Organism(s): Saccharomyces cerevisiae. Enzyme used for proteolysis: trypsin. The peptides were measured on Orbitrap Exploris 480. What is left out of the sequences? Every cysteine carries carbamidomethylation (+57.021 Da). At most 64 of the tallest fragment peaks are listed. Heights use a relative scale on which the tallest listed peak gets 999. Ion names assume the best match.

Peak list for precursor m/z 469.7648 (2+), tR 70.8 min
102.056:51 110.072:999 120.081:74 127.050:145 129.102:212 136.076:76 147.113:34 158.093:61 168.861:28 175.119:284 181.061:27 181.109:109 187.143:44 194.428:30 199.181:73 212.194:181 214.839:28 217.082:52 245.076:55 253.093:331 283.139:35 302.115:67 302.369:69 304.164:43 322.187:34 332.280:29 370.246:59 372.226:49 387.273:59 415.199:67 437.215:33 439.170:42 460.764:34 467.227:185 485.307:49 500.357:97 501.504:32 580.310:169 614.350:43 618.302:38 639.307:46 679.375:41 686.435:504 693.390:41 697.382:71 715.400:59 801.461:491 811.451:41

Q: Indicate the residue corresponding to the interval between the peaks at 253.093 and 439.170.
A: The observed gap, 186.077, agrees with the residue mass of tryptophan (W), 186.079.

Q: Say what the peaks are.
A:
175.119	y1 +R
387.273	y3 +VL
500.357	y4 +I
686.435	y5 +W
801.461	y6 +D
253.093	b2 +HD
439.170	b3 +W
158.093	y1-NH3
370.246	y3-NH3
460.764	parent-H2O^2
302.115	DW internal
415.199	DWI internal
110.072	imm(H)

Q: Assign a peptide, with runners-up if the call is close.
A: HDWIVLR [firm]

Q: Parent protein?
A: Holocytochrome-c synthase (CYC3, P06182), residues 193 to 199.

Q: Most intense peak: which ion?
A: What appears at m/z 110.072 is imm(H), namely the immonium ion of histidine.

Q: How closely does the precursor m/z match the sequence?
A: Computed m/z 469.7640, giving +1.8 ppm error.

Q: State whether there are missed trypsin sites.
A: No missed sites.